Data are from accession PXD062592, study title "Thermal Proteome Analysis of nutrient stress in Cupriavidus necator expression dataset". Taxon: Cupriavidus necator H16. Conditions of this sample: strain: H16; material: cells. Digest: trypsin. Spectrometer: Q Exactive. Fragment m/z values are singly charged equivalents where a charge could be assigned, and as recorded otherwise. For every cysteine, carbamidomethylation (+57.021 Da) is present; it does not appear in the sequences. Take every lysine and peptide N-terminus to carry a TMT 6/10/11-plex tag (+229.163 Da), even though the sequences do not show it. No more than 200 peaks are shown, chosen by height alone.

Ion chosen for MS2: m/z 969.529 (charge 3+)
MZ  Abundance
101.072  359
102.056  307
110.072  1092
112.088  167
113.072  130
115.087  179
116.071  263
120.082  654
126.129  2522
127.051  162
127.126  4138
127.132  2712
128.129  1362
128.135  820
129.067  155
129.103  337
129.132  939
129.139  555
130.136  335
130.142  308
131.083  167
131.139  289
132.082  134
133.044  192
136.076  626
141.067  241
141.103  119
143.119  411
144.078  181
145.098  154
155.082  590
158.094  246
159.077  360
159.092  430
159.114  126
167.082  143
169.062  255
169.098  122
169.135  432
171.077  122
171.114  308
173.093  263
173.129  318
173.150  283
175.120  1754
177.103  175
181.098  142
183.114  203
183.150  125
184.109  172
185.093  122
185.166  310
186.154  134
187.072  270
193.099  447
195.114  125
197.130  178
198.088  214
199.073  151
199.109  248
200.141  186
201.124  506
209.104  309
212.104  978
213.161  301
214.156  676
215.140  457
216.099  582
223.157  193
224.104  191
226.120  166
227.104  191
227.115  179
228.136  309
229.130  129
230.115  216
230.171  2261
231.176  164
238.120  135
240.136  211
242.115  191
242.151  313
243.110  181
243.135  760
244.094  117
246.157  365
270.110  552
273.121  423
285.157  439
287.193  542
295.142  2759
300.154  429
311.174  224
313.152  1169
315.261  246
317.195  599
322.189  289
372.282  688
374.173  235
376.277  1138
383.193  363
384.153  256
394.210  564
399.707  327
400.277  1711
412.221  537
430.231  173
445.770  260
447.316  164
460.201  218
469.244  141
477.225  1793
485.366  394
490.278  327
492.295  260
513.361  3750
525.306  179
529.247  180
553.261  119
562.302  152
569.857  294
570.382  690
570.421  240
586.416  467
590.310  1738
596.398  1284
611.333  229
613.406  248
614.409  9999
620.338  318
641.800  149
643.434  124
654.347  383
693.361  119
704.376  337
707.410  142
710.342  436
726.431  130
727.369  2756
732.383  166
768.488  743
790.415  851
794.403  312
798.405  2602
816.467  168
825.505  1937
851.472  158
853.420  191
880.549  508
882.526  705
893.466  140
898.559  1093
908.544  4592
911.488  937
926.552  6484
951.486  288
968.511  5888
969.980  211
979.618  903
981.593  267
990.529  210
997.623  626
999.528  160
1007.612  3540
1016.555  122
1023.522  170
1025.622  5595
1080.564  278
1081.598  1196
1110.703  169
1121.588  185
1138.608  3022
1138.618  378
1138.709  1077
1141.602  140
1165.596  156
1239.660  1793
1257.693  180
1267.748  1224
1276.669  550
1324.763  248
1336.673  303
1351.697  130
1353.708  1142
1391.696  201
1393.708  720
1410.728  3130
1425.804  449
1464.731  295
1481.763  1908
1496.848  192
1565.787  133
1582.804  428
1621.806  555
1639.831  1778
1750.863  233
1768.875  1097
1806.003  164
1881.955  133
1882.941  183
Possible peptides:
1) GLLTPGGTVIEGTAGNTGIGLAHLCAAR (99%)
Modifications: only the fixed ones
Elemental formula: C122[13C]4H213N36[15N]O39S
Explained intensity: 74%
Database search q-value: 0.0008
Source protein: Cysteine synthase (cysK2, Q0KAG7)
Protein's organism: Cupriavidus necator
Explained peaks: 101.07 -> AG-CO internal, 102.06 -> imm E, 110.07 -> imm H, 112.09 -> imm R-NH3, 126.13 -> tag reporter, 127.13 -> tag reporter, 127.13 -> tag reporter, 128.13 -> tag reporter, 128.14 -> tag reporter, 129.07 -> AG internal, 129.13 -> tag reporter, 129.14 -> tag reporter, 130.14 -> tag reporter, 130.14 -> tag reporter, 131.08 -> GT-CO internal, 131.14 -> tag reporter, 133.04 -> imm C(cam), 141.07 -> GT-H2O internal, 143.12 -> GI-CO internal, 145.10 -> TA-CO internal, 155.08 -> PG internal, 158.09 -> y1-NH3, 159.08 -> GT internal, 169.06 -> EG-H2O internal, 171.11 -> GI internal, 173.09 -> TA internal, 173.13 -> TV-CO internal, 175.12 -> y1, 181.10 -> TP-H2O internal, 183.11 -> TV-H2O internal, 185.17 -> VI-CO internal, 187.07 -> EG internal, 197.13 -> LT-H2O internal, 198.09 -> NT-H2O internal, 199.11 -> TP internal, 201.12 -> TV internal, 209.10 -> AH internal, 212.10 -> PGG internal, 213.16 -> VI internal, 215.14 -> LT internal, 216.10 -> NT internal, 228.14 -> GIG internal, 229.13 -> y2-NH3, 230.12 -> GTA internal, 230.17 -> tag ion, 231.18 -> tag ion isotope, 242.15 -> GLA internal, 243.11 -> AGN internal, 243.14 -> IE internal, 246.16 -> y2, 273.12 -> GNT internal, 287.19 -> b1, 300.15 -> IEG internal, 313.15 -> TPGG internal, 317.20 -> y3, 322.19 -> LAH internal, 372.28 -> a2, 399.71 -> y7^2+, 400.28 -> b2, 412.22 -> PGGTV internal, 460.20 -> y4-NH3, 477.23 -> y4, 485.37 -> a3, 513.36 -> b3, 525.31 -> PGGTVI internal, 586.42 -> a4, 590.31 -> y5, 596.40 -> b4-H2O, 611.33 -> y12-H2O^2+, 614.41 -> b4, 620.34 -> y12^2+, 710.34 -> y6-NH3, 727.37 -> y6, 732.38 -> y15-H2O^2+, 768.49 -> b6, 798.41 -> y7, 825.51 -> b7, 898.56 -> a8, 908.54 -> b8-H2O, 911.49 -> y8, 926.55 -> b8, 951.49 -> y9-NH3, 997.62 -> a9, 1007.61 -> b9-H2O, 1025.62 -> b9, 1081.60 -> y10, 1121.59 -> y11-NH3, 1138.62 -> y11, 1138.71 -> b10, 1239.66 -> y12, 1267.75 -> b11, 1324.76 -> b12, 1336.67 -> y13-NH3, 1353.71 -> y13, 1393.71 -> y14-NH3, 1410.73 -> y14, 1464.73 -> y15-NH3, 1481.76 -> y15, 1496.85 -> b14, 1565.79 -> y16-NH3, 1582.80 -> y16, 1639.83 -> y17, 1750.86 -> y18-H2O, 1768.88 -> y18, 1881.96 -> y19